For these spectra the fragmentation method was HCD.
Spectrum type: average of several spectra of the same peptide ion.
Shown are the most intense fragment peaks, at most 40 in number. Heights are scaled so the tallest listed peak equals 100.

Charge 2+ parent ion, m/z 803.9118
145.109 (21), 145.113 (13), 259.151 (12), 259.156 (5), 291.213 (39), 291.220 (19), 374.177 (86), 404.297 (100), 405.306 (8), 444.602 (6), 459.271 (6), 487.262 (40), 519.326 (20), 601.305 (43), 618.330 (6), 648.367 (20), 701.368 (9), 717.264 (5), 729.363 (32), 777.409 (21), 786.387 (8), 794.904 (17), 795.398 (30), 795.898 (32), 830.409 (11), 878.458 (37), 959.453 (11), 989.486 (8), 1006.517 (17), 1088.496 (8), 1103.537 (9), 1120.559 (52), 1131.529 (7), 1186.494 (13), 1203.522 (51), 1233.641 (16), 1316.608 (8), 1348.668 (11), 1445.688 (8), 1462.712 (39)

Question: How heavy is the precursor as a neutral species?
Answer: Neutral mass: 1605.809 Da; formula: (m/z − 1.00728) × 2.

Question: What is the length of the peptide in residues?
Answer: The peptide has 11 residues.

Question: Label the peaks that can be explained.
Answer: 291.21 [y1 +K(itraq4)], 404.30 [y2 +I], 519.33 [y3 +D], 648.37 [y4 +E], 777.41 [y5 +E], 878.46 [y6 +T], 1006.52 [y7 +Q], 1120.56 [y8 +N], 1233.64 [y9 +I], 1348.67 [y10 +D], 259.15 [b1 +(itraq4)-N], 374.18 [b2 +D], 487.26 [b3 +I], 601.31 [b4 +N], 729.36 [b5 +Q], 830.41 [b6 +T], 959.45 [b7 +E], 1088.50 [b8 +E], 1203.52 [b9 +D], 1316.61 [b10 +I], 989.49 [y7-NH3], 1103.54 [y8-NH3], 1186.49 [b9-NH3], 459.27 [a3], 701.37 [a5], 794.90 [precursor-H2O 2+], 795.40 [precursor-NH3 2+], 145.11 [tag ion], 405.31 [y2 isotope], 795.90 [precursor-NH3 2+ isotope]

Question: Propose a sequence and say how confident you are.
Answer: (itraq4)-NDINQTEEDIK(itraq4) (confidence 99%)